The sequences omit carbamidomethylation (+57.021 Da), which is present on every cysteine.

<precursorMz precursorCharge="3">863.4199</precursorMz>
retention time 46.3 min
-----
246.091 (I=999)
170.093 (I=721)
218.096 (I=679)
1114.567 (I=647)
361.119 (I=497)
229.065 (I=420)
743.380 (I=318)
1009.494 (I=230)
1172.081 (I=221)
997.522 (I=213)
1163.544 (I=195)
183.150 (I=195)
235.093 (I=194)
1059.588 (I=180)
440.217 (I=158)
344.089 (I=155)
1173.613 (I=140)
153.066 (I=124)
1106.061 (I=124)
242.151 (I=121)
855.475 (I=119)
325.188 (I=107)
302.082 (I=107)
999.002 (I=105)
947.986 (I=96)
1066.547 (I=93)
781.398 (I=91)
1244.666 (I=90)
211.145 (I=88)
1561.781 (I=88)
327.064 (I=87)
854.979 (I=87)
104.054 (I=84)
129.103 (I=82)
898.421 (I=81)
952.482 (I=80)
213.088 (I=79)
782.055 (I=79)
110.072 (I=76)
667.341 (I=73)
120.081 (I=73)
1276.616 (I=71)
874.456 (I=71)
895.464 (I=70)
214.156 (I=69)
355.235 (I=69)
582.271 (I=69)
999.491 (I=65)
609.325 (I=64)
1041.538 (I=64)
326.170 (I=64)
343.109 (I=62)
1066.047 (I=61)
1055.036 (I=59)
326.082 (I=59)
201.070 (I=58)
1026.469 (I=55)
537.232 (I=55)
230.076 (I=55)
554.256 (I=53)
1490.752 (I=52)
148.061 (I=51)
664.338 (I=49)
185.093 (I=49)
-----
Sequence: NMDPLNDNIATLLHQSSDKFVSE
Confidence: 99%
Modifications: none | Intensity explained: 69% | Bonds covered: 14 of 22 | Precursor neutral mass: 2587.238 Da | Order not fixed by the main ion series: N1-M2, D7-I9, T11-L12, S16-D18, K19-V21
Peak annotations: b2 at 246.09, a2 at 218.10, y20^2 at 1114.57, b3 at 361.12, b2-17 at 229.07, y20^3 at 743.38, y18^2 at 1009.49, y21^2 at 1172.08, y10 at 1163.54, internal-PL-28 at 183.15, y2 at 235.09, internal-DPLN at 440.22, b3-17 at 344.09, y20-17^2 at 1106.06, internal-PLN at 325.19, y19^2 isotope at 1066.55, y14^2 at 781.40, internal-PL at 211.15, y14 at 1561.78, imm. M at 104.05, y8 at 898.42, y17^2 at 952.48, internal-DP at 213.09, imm. H at 110.07, internal-PLNDNI at 667.34, imm. F at 120.08, y11 at 1276.62, y10^2 at 582.27, y5 at 609.33, internal-DPL at 326.17, b3-18 at 343.11, y19^2 at 1066.05, y9 at 1026.47, internal-ND at 230.08, internal-PLNDN at 554.26, y13 at 1490.75, y1 at 148.06, internal-DP-28 at 185.09

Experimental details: The sample was obtained from Homo sapiens. Fragmented using HCD.